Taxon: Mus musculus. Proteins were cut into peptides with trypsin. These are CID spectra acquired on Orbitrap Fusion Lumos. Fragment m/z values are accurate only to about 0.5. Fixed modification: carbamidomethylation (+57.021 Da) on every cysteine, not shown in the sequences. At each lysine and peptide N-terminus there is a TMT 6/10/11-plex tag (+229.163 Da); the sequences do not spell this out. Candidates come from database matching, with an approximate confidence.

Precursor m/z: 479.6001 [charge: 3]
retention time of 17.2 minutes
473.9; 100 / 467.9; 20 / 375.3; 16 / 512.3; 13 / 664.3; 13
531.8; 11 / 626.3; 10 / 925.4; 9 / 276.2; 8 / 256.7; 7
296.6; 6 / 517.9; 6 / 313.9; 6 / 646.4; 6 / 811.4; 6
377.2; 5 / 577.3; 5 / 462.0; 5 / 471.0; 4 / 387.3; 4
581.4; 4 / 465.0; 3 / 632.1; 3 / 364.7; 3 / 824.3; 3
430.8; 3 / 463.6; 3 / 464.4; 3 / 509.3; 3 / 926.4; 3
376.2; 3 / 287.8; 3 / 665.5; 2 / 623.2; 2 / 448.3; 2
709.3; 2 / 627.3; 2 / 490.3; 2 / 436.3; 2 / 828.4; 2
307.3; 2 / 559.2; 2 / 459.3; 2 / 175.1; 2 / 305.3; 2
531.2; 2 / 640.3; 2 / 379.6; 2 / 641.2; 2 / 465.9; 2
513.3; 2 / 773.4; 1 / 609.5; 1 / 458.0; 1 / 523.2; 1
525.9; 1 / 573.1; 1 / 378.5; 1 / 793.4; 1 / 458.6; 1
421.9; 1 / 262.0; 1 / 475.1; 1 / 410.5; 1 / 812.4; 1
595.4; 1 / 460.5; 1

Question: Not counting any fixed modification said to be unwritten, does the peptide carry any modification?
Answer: No, there is none to report.

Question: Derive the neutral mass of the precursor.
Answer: The m/z less the proton mass (1.00728), all multiplied by 3, is 1435.778 Da.

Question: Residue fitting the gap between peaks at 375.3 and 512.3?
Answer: The step is 137.0; histidine (H) has residue mass 137.1 and matches it.

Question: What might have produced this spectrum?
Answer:
1) FLSSFNHVTR (prob. 99%)

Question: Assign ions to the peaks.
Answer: 256.7 = y4++; 276.2 = y2; 313.9 = y5++; 375.3 = y3; 376.2 = y3 13C; 377.2 = b1; 387.3 = y6++; 430.8 = y7++; 473.9 = precursor-H2O+++; 490.3 = b2; 512.3 = y4; 513.3 = y4 13C; 531.8 = b7++; 577.3 = b3; 581.4 = b8++; 626.3 = y5; 627.3 = y5 13C; 646.4 = b4-H2O; 664.3 = b4; 665.5 = b4 13C; 773.4 = y6; 811.4 = b5; 812.4 = b5 13C; 925.4 = b6; 926.4 = b6 13C

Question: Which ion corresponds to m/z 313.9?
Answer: m/z 313.9, ion y5++, the last 5 residues (NHVTR), charge 2+.